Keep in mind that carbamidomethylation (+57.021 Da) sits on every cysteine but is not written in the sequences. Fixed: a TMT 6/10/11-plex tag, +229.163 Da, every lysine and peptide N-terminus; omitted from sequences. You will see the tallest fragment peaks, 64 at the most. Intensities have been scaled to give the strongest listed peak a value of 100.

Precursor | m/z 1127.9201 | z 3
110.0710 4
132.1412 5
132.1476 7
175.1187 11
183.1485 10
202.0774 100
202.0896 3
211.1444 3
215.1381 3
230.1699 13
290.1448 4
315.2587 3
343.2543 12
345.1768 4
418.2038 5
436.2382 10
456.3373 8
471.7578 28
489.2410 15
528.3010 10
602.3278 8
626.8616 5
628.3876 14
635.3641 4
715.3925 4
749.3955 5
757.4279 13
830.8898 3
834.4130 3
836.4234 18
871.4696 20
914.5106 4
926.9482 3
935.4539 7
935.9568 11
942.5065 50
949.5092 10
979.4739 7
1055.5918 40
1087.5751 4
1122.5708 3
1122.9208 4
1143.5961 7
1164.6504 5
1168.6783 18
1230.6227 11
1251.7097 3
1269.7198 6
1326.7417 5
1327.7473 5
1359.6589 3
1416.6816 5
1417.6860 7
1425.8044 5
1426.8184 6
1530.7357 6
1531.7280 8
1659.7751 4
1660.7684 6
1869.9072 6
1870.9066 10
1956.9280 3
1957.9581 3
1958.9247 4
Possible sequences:
  IIGDENALITGVSPIENGESGHLSFIAQDR | very strong
Modifications: only the fixed ones
Mass error: -0.9 ppm
Explained intensity: 67%
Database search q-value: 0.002
Precursor neutral mass: 3380.738 Da
Residues the ladder does not order: G3-D4, P14-I15, G21-H22
Peak identities: imm(H) at 110.0710; y1 at 175.1187; int(PI-CO) at 183.1485; int(PI) at 211.1444; int(IT) at 215.1381; cleaved tag at 230.1699; y2 at 290.1448; a1 at 315.2587; b1 at 343.2543; int(TGVS) at 345.1768; y3 at 418.2038; b2 at 456.3373; y4 at 489.2410; y5 at 602.3278; b4 at 628.3876; y6 at 749.3955; b5 at 757.4279; y7 at 836.4234; b6 at 871.4696; a7 at 914.5106; y17-NH3++ at 926.9482; y17++ at 935.4539; y17++ iso1 at 935.9568; b7 at 942.5065; y8 at 949.5092; b8 at 1055.5918; y10 at 1143.5961; b9 at 1168.6783; y11 at 1230.6227; b10-H2O at 1251.7097; b10 at 1269.7198; b11 at 1326.7417; b11 iso1 at 1327.7473; y12 at 1359.6589; y13 at 1416.6816; y13 iso1 at 1417.6860; b12 at 1425.8044; b12 iso1 at 1426.8184; y14 at 1530.7357; y14 iso1 at 1531.7280; y15 at 1659.7751; y15 iso1 at 1660.7684; y17 at 1869.9072; y17 iso1 at 1870.9066; y18 at 1956.9280

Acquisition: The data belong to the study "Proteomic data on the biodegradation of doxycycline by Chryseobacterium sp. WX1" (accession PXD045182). Organism of origin: Chryseobacterium sp. P567. Sample conditions: strain: WX1; material: cells; time: 24 h; medium: doxycycline degradation medium. Proteins were proteolysed with trypsin. Acquisition: HCD on Orbitrap Exploris 480.